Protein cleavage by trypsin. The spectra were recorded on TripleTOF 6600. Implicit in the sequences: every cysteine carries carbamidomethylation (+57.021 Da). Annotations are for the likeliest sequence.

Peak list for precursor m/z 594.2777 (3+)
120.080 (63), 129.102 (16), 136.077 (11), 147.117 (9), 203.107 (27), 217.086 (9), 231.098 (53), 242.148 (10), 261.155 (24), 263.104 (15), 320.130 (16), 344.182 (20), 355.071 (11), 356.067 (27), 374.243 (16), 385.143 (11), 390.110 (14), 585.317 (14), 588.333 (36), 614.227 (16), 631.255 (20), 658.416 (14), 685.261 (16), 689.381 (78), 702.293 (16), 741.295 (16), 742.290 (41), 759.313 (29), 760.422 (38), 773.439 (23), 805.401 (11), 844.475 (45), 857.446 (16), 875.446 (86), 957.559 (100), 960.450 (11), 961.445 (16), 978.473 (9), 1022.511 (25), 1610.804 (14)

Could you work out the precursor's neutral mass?
1779.811 Da, from (m/z − 1.00728) × 3.

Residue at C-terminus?
Lysine (K)

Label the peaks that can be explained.
mz,ion
261.16,y2
374.24,y3
588.33,y5
689.38,y6
760.42,y7
875.45,y8
1022.51,y9
242.15,b2
631.26,b5
702.29,b6
759.31,b7
129.10,y1-H2O
857.45,y8-H2O
614.23,b5-NH3
685.26,b6-NH3
741.30,b7-H2O
742.29,b7-NH3
263.10,FD internal
390.11,CDN internal
120.08,Imm-F

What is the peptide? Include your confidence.
QLCDNAGFDATDVLNK, probability 99%